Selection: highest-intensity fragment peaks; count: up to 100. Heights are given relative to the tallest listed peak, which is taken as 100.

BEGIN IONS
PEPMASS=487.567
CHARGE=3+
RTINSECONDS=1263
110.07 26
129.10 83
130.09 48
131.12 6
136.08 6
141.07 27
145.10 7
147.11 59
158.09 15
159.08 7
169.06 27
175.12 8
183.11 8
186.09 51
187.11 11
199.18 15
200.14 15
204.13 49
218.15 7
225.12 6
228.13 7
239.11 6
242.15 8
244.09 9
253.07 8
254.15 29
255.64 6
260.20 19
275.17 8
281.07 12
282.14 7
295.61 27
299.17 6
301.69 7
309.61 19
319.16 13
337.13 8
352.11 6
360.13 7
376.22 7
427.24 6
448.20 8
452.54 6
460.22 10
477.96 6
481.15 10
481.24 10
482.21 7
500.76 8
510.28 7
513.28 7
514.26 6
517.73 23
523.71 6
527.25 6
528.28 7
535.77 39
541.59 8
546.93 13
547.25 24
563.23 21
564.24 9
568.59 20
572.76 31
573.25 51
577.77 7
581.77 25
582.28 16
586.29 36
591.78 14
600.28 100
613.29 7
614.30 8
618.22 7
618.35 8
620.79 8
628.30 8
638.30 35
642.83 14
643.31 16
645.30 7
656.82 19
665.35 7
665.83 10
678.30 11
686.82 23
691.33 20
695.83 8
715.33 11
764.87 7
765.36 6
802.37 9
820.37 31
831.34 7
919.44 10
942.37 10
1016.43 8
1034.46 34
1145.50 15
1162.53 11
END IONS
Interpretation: ANIQDVEKDEDGK
Match confidence: very high
Competing matches: n/a
Formula: C59H97N17O26
Intensity explained: 48%
Cleavages seen: 11 of 12
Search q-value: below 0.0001
Protein: High mobility group nucleosome-binding domain-containing protein 5 (Hmgn5, Q9JL35)
Protein's organism: Mus musculus
Measured neutral mass: 1459.679 Da
Stretches of unproven order: A1-N2
Fragment annotation:
129.10 y1-H2O
130.09 y1-NH3
147.11 y1
158.09 a2
169.06 b2-NH3
186.09 b2
187.11 y2-NH3
200.14 internal NI-CO
204.13 y2
228.13 internal NI
242.15 internal IQ
244.09 internal QD
282.14 b3-NH3
299.17 b3
319.16 y3
427.24 b4
448.20 y4
460.22 y8++
517.73 y9++
563.23 y5
572.76 y10-H2O++
573.25 y10-NH3++
581.77 y10++
638.30 y11++
686.82 y12-NH3++
691.33 y6
802.37 y7-H2O
820.37 y7
919.44 y8
1016.43 y9-H2O
1034.46 y9
1145.50 y10-NH3
1162.53 y10

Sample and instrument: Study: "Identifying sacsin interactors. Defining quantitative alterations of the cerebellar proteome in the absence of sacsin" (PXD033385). Organisms in this study: Homo sapiens and Mus musculus. Proteolysis: trypsin. The technique used to fragment the peptides was HCD.